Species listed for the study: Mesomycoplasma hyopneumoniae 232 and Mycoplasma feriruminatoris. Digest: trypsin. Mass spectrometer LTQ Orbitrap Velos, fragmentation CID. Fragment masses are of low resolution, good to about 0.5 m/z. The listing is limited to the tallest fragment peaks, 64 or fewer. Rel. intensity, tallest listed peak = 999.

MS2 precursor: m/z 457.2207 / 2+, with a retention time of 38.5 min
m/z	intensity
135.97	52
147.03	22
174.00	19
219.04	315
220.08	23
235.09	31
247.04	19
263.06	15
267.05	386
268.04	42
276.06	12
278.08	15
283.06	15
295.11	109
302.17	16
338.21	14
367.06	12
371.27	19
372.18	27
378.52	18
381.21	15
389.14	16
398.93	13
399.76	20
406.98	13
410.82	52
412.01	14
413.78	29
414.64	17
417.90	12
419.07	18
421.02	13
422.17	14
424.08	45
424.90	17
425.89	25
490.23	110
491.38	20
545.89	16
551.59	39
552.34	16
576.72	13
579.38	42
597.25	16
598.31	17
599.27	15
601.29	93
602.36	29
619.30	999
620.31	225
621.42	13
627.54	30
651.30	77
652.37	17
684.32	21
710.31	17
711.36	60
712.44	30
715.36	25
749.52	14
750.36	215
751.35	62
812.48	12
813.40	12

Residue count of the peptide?
A total of 7 residues.

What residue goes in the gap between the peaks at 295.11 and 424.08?
A gap of 128.97 fits glutamate (E), residue mass 129.04.

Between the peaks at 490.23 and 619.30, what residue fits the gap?
Taking the difference yields 129.07, in agreement with glutamate (E), residue mass 129.04.

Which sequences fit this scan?
YMETLEK
Match confidence: almost certain

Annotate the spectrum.
147.03 is y1, 267.05 is a2, 295.11 is b2, 372.18 is y3-17, 424.08 is b3, 424.90 is b3 13C, 490.23 is y4, 491.38 is y4 13C, 601.29 is y5-18, 619.30 is y5, 620.31 is y5 13C, 750.36 is y6, 751.35 is y6 13C